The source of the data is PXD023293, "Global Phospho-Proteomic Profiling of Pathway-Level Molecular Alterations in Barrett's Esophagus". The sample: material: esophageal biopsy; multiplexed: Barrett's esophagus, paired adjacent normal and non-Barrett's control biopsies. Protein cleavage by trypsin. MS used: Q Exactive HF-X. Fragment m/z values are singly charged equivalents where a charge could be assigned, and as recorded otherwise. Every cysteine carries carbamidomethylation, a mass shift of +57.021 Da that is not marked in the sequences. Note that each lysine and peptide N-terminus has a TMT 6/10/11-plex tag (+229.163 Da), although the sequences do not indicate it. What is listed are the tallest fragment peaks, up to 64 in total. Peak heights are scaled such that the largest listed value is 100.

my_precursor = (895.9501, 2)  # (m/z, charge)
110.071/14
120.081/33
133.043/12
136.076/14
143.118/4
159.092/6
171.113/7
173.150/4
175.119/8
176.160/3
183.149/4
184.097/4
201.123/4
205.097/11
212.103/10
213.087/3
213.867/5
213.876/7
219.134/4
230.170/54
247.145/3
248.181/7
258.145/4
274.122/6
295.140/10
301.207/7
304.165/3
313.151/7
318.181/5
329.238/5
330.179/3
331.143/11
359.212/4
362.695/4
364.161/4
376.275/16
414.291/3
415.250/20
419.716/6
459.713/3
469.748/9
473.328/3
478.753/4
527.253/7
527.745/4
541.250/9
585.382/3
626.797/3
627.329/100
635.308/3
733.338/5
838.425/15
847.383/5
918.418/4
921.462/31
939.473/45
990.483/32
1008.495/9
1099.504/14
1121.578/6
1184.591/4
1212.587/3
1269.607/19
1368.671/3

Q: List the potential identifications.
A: ANPDPNTCLGVFGLS (very strong, 99%)

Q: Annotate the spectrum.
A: 219.134 (y2 +LS), 301.207 (b1 +A), 415.250 (b2 +N), 627.329 (b4 +PD), 838.425 (b6 +PN), 939.473 (b7 +T), 1099.504 (b8 +C), 1212.587 (b9 +L), 1269.607 (b10 +G), 1368.671 (b11 +V), 201.123 (y2-H2O), 258.145 (y3-H2O), 921.462 (b7-H2O), 1184.591 (a9), 143.118 (internal LG-CO), 171.113 (internal LG), 205.097 (internal FG), 212.103 (internal NP), 213.087 (internal PD), 247.145 (internal VF), 274.122 (internal CL), 295.140 (internal PNT-H2O), 304.165 (internal GVF), 313.151 (internal PNT), 318.181 (internal FGL), 331.143 (internal CLG), 120.081 (immonium F), 133.043 (immonium C(cam)), 230.170 (intact tag)

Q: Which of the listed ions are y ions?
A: y2.

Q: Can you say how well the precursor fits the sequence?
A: The calculated m/z equals 895.9509; accordingly, the error equals -0.9 ppm.

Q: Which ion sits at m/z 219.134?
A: The ion at m/z 219.134 is y2, corresponding to the last 2 residues (LS), charge 1+.

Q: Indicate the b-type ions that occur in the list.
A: b1, b2, b4, b6, b7, b8, b9, b10 and b11.